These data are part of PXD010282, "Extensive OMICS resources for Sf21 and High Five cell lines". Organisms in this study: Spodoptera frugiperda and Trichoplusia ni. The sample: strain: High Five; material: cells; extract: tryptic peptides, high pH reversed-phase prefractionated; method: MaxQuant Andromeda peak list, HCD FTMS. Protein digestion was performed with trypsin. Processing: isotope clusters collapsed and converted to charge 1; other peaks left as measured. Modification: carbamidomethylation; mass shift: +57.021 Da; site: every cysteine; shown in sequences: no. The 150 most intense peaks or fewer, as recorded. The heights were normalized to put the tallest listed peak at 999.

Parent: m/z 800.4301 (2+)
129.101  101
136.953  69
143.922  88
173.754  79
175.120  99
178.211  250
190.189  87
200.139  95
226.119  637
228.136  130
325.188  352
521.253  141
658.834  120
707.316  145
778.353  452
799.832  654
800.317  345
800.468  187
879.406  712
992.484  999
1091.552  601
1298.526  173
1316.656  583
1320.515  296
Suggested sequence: LGIPQVLTAADVCSR
Estimated confidence: 99%
Modified residues: only the fixed ones
Calculated monoisotopic mass: 1598.8450 Da
Share of listed intensity explained: 68%
Cleavages seen: 8 of 14
Source protein: EH domain-binding protein 1 (LOC113505705, A0A7E5WVJ8)
Species: Trichoplusia ni
Neutral mass: 1598.846 Da
Residues whose order the peaks leave open: L1-I3, P4-Q5, A10-D11, V12-S14
What each peak is: 175.120: y1; 521.253: y4; 707.316: y6; 778.353: y7; 879.406: y8; 992.484: y9; 1091.552: y10; 1316.656: y12; 658.834: y12++; 200.139: internal QV-CO; 226.119: internal PQ; 228.136: internal QV; 325.188: internal PQV